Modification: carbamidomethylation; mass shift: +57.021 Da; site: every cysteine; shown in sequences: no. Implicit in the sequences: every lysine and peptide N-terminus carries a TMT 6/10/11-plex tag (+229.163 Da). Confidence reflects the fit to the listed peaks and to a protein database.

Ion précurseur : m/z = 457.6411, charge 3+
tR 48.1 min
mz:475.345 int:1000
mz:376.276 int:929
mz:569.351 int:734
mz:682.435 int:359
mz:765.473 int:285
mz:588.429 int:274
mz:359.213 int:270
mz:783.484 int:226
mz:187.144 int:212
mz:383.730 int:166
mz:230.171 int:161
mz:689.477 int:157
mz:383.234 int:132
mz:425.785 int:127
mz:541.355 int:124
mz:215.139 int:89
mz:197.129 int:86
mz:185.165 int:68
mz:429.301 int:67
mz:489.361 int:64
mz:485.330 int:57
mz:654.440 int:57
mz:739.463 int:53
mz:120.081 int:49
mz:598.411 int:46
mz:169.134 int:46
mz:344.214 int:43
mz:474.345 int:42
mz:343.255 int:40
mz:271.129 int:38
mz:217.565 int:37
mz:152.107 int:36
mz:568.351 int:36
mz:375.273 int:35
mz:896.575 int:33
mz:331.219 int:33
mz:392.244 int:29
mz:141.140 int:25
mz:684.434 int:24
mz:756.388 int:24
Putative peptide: EPLLTLVK
Estimated confidence: 99%
Molecular formula: C59[13C]8H117N11[15N]2O16
Calculated monoisotopic mass: 1369.8950 Da
Error: +4.7 ppm
Cleavages seen: 6 of 7
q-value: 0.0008
Protein: 26S proteasome non-ATPase regulatory subunit 2 (Psmd2, Q4FZT9)
Protein's organism: Rattus norvegicus
Measured neutral mass: 1369.901 Da
Residues the ladder does not order: P2-L3
Peak assignments:
- 376.276: y1+
- 475.345: y2+
- 588.429: y3+
- 689.477: y4+
- 359.213: b1+
- 569.351: b3+
- 682.435: b4+
- 783.484: b5+
- 896.575: b6+
- 765.473: b5-H2O+
- 331.219: a1+
- 541.355: a3+
- 654.440: a4+
- 187.144: internal-LT-CO
- 197.129: internal-LT-H2O
- 215.139: internal-LT
- 230.171: tag ion

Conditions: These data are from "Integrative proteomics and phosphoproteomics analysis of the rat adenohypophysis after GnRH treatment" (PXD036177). Species: Rattus norvegicus. The protease used was trypsin. Instrument and fragmentation method: Q Exactive HF, HCD.